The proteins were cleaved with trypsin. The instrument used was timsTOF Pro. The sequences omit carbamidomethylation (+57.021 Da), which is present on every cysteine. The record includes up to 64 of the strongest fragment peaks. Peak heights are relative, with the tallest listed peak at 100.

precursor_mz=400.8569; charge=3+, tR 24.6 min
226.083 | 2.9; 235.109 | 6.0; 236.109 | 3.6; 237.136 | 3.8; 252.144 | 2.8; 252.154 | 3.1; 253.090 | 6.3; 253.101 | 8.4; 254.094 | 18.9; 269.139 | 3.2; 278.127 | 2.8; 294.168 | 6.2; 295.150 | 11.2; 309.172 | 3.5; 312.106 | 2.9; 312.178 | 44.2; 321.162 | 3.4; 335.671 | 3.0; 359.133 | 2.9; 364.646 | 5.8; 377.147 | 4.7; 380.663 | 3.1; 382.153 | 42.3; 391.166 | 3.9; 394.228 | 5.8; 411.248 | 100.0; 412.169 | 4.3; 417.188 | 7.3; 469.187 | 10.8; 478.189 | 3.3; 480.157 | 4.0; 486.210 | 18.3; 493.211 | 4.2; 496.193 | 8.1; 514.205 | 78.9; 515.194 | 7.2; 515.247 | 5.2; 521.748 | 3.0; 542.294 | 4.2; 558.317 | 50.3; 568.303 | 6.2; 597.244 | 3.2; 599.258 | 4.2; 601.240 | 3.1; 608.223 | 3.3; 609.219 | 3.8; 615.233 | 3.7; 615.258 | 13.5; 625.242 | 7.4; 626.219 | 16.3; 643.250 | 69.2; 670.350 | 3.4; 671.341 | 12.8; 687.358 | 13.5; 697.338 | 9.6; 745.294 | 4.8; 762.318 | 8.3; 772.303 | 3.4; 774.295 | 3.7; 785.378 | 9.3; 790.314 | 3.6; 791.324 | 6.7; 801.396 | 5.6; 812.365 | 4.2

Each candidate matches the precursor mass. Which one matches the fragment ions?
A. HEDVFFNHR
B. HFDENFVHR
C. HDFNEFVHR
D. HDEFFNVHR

The answer is HDFNEFVHR, option C.

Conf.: firm
Peak assignments:
  237.136 int(VH)
  253.090 b2
  294.168 y2-H2O
  295.150 y2-NH3
  312.178 y2
  335.671 y5-NH3^2
  377.147 int(DFN)
  382.153 b3-H2O
  394.228 y3-NH3
  411.248 y3
  486.210 a4
  496.193 b4-H2O
  514.205 b4
  558.317 y4
  625.242 b5-H2O
  626.219 b5-NH3
  643.250 b5
  687.358 y5
  762.318 a6
  772.303 b6-H2O
  790.314 b6
  801.396 y6